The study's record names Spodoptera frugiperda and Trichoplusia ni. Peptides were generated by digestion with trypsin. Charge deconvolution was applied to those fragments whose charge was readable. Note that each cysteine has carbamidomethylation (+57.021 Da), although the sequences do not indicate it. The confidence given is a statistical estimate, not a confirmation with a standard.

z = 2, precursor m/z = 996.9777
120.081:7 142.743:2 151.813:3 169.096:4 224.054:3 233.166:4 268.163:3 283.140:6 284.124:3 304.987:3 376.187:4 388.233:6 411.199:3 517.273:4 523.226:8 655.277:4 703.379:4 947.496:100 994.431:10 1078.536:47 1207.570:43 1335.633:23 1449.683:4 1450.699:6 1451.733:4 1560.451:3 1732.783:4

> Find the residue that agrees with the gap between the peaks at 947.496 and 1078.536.
The peaks are 131.040 apart, matching methionine (M) with residue mass 131.040.

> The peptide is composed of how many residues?
17 amino acid residues.

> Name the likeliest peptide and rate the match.
FLDPANQEMPFSVENVR 99%

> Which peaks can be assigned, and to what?
Imm-F at 120.081, internal-PA at 169.096, a2 at 233.166, internal-PAN at 283.140, internal-DPA at 284.124, b3 at 376.187, y3 at 388.233, internal-PANQ at 411.199, y4 at 517.273, y6 at 703.379, y8 at 947.496, y9 at 1078.536, y10 at 1207.570, y11 at 1335.633, y12 at 1449.683, y12 13C at 1450.699, y15 at 1732.783

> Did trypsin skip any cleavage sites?
It has none.

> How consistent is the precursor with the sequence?
Calculated m/z 996.9778 implies an error of -0.1 ppm.

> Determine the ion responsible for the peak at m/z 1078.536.
Identity of m/z 1078.536: y9 - the last 9 residues (MPFSVENVR), charge 1+.